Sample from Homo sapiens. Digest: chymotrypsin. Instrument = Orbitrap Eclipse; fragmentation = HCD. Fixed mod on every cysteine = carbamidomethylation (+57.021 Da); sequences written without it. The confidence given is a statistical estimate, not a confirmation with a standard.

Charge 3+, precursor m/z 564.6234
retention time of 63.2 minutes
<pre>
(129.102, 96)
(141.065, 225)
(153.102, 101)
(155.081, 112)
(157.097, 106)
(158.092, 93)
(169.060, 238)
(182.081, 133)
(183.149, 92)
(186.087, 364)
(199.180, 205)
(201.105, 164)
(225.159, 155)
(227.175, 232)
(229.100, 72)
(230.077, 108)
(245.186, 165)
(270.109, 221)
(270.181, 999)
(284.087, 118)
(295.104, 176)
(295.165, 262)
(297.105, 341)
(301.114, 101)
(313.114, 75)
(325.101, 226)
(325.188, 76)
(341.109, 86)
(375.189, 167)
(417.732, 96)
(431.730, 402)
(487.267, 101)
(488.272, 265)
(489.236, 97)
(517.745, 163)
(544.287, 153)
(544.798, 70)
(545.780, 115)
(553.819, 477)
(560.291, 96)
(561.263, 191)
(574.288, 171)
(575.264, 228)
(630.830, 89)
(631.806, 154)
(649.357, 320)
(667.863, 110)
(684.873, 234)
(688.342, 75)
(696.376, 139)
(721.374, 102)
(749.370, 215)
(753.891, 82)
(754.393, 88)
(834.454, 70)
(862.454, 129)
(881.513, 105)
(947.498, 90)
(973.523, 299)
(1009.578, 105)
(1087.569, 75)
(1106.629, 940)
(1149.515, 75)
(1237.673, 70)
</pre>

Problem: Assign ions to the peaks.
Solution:
- 245.186: y2 +LL
- 881.513: y7
- 1009.578: y8 +Q
- 1106.629: y9 +P
- 553.819: y9²⁺
- 1237.673: y10 +M
- 667.863: y11²⁺ +P
- 696.376: y12²⁺ +G
- 753.891: y13²⁺ +D
- 186.087: b2 +AN
- 301.114: b3 +D
- 227.175: y2-H2O
- 169.060: b2-NH3
- 284.087: b3-NH3
- 341.109: b4-NH3
- 158.092: a2
- 270.109: internal DGP
- 749.370: internal PQTREH
- 754.393: y13²⁺ 13C

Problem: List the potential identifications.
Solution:
1. ANDGPMPQTREHLLL, 0.99